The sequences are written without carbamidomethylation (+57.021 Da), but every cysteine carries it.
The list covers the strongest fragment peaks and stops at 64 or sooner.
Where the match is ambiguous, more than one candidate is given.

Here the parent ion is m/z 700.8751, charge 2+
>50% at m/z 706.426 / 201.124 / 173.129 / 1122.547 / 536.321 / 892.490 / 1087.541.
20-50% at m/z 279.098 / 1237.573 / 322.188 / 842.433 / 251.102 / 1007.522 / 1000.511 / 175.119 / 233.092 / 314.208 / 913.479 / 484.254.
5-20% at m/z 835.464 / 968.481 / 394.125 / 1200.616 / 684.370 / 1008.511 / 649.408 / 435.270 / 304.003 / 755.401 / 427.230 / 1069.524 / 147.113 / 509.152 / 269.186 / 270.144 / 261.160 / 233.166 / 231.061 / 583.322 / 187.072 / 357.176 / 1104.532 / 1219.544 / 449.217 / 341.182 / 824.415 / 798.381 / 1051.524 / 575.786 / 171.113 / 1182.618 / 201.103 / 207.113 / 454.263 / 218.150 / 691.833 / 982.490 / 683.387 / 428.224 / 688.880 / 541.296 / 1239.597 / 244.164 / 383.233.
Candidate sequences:
- SLLSSASATVGHGLT: almost certain
Molecular formula: C59H101N17O22 | Explained intensity: 36% | Cleavages seen: 10 of 14 | Protein's organism: Bos taurus | Measured neutral mass: 1399.736 Da | Order not fixed by the main ion series: S1-L2, H12-T15
Interpreted peaks: y(4) (427.23), y(5) (484.25), y(6) (583.32), y(7) (684.37), y(8) (755.40), y(9) (842.43), y(10) (913.48), y(11) (1000.51), y(12) (1087.54), y(13) (1200.62), b(2) (201.12), b(3) (314.21), y(11)-18 (982.49), y(12)-18 (1069.52), y(13)-18 (1182.62), b(4)-18 (383.23), b(6)-18 (541.30), a(2) (173.13)

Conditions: This sample is of Bos taurus origin. Testis tissue homogenized, digested with PreOmics iST kit; label-free DDA on Q Exactive HF-X with M-Class UPLC, C18 column, 85 min gradient. The sample: material: testes parenchyma. Protease: trypsin. Fragmentation type: HCD.